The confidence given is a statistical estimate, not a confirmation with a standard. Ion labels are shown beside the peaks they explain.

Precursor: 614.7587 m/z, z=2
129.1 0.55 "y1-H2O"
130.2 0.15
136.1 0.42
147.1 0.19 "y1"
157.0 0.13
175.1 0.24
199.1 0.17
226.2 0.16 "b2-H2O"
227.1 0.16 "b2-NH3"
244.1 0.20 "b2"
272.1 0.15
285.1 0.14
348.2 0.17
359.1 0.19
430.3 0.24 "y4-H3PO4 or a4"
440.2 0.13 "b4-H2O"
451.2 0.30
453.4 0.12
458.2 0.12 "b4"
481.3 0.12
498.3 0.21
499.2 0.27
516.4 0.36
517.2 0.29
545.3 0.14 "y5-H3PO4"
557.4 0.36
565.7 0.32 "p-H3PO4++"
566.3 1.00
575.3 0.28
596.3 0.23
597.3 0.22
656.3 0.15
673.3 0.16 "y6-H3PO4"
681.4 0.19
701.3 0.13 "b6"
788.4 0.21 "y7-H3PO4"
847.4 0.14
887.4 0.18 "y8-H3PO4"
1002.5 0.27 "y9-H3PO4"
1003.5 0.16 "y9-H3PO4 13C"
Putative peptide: KDVDQDVS[Phospho]DK (confidence 99%)
Elemental formula: C46H78N13O24P; Precursor mass error: +0.7 ppm; Share of listed intensity explained: 36%; Bonds covered: 4 of 9; From protein: 17S U2 SnRNP complex component HTATSF1 (Htatsf1, Q8BGC0); Residues: 571-580; Protein's organism: Mus musculus; Precursor neutral mass: 1227.503 Da; Order not fixed by the main ion series: K1-D2, V3-D4, Q5-D6, V7-D9

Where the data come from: Species sampled: Mus musculus. Instrument of acquisition: Orbitrap Fusion Lumos. Fragment tolerance: 0.5 m/z.